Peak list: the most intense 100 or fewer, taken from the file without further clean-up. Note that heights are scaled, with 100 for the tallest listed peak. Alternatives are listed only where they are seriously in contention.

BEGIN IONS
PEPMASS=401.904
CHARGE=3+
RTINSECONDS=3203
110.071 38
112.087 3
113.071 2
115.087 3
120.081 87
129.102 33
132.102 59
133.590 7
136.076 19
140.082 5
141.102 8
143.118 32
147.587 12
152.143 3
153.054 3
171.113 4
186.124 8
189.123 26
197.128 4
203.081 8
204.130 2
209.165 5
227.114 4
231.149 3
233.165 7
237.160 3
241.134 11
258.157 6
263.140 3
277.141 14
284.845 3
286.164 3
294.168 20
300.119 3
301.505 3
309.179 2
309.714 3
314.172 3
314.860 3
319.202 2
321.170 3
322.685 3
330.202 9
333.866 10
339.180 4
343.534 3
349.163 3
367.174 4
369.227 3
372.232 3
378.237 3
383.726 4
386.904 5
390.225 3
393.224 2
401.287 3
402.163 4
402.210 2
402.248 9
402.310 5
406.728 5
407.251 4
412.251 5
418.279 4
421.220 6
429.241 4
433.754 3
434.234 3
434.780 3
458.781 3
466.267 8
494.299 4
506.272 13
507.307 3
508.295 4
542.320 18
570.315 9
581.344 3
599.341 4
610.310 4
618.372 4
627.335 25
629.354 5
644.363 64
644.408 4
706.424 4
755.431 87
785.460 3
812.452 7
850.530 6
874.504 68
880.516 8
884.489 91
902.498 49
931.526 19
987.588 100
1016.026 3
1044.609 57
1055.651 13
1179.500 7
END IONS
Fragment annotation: 132.102 y1 +L | 189.123 y2 +G | 294.168 b2 +HR | 147.587 b2++ | 407.251 b3 +I | 204.130 b3++ | 570.315 b4 +Y | 627.335 b5 +G | 314.172 b5++ | 755.431 b6 +K | 902.498 b7 +F | 508.295 b8++ +L | 171.113 y2-H2O | 277.141 b2-NH3 | 390.225 b3-NH3 | 610.310 b5-NH3 | 884.489 b7-H2O | 542.320 a4 | 599.341 a5 | 874.504 a7 | 186.124 internal-GK | 110.071 immonium H | 112.087 immonium R-NH3 | 120.081 immonium F | 136.076 immonium Y
Putative peptide: HRIYGKFLGL
Chance of being right: 0.99
Chemical formula: C58H90N16O12
Neutral mass: 1202.690 Da
Residues the ladder does not order: H1-R2

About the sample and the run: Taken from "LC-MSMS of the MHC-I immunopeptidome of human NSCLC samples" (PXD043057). The sample is from Homo sapiens. The sample: material: lung tumor tissue; clinical group: non-small cell lung carcinoma; extract: MHC class I immunoprecipitation (W6/32), eluted peptides. Note that the peptides were measured with no protease digestion. Mass spectrometer: orbitrap.